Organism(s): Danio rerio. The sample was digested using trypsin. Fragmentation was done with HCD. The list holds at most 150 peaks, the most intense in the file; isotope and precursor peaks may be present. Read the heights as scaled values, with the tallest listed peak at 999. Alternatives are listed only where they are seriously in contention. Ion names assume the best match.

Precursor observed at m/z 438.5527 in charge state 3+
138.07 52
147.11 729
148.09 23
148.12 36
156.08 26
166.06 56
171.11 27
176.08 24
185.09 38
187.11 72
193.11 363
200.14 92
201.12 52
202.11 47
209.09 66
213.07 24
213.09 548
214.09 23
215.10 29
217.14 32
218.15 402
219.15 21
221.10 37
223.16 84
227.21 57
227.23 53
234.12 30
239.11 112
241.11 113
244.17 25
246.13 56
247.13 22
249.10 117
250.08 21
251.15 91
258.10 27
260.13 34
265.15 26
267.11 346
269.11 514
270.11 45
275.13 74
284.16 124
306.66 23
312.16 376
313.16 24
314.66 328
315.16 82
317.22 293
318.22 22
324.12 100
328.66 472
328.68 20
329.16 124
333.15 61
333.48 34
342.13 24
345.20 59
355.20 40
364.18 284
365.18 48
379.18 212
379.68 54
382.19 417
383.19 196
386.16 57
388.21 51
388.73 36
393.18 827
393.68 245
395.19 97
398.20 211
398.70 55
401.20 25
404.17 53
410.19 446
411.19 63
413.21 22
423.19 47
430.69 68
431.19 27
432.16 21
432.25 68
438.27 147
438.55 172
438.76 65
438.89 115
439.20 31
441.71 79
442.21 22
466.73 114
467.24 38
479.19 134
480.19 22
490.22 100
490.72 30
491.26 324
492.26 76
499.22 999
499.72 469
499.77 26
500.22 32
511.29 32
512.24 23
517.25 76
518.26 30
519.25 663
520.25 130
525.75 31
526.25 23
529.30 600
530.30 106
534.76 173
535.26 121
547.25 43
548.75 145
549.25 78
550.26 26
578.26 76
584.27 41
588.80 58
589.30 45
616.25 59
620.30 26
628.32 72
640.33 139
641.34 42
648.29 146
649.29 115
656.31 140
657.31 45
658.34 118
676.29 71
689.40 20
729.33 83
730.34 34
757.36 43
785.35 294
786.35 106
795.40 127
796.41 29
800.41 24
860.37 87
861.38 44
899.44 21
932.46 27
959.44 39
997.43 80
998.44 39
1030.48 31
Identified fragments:
147.11 y1
148.12 y1 iso1
171.11 int(VA)
185.09 int(PD-CO)
187.11 int(DV-CO)
200.14 y2-H2O
201.12 y2-NH3
213.09 int(PD)
214.09 int(PD) iso1
215.10 int(DV)
218.15 y2
219.15 y2 iso1
223.16 int(LH-CO)
239.11 int(HE-CO)
241.11 a2
247.13 int(HH-CO)
249.10 int(HE-H2O)
251.15 int(LH)
260.13 b4++
265.15 y5++
267.11 int(HE)
269.11 b2
270.11 b2 iso1
275.13 int(HH)
312.16 int(PDV)
313.16 int(PDV) iso1
317.22 y3
318.22 y3 iso1
324.12 int(EPD-H2O)
328.66 b5++
329.16 b5++ iso1
342.13 int(EPD)
364.18 b3-H2O
365.18 b3-H2O iso1
382.19 b3
383.19 int(PDVA)
386.16 int(HHE-H2O)
388.21 int(LHH)
393.18 b6++
393.68 b6++ iso1
398.20 y7++
398.70 y7++ iso1
404.17 int(HHE)
432.25 y4
438.55 precursor+++
438.89 precursor+++ iso1
441.71 b7++
442.21 b7++ iso1
466.73 y8++
467.24 y8++ iso1
479.19 int(HEPD)
480.19 int(HEPD) iso1
490.22 b8-H2O++
490.72 b8-H2O++ iso1
491.26 a4
492.26 a4 iso1
499.22 b8++
499.72 b8++ iso1
500.22 b8++ iso2
511.29 y5-H2O
517.25 int(LHHE)
518.26 int(LHHE) iso1
519.25 b4
520.25 b4 iso1
529.30 y5
530.30 y5 iso1
548.75 b9++
549.25 b9++ iso1
584.27 b10++
588.80 y10++
589.30 y10++ iso1
628.32 a5
640.33 y6-H2O
641.34 y6-H2O iso1
656.31 b5
657.31 b5 iso1
658.34 y6
757.36 a6
785.35 b6
786.35 b6 iso1
795.40 y7
796.41 y7 iso1
932.46 y8
997.43 b8
998.44 b8 iso1
Best match: HMLHHEPDVAK (high, 99%)
Mods: none
Monoisotopic mass: 1312.6346 Da
Precursor mass error: +1.2 ppm
Explained intensity: 75%
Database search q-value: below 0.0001
Source protein: Wilms tumor protein homolog (42sp43, A0A8M1NDU3)
Residues: 274-284
Taxon: Danio rerio
Residues whose order the peaks leave open: none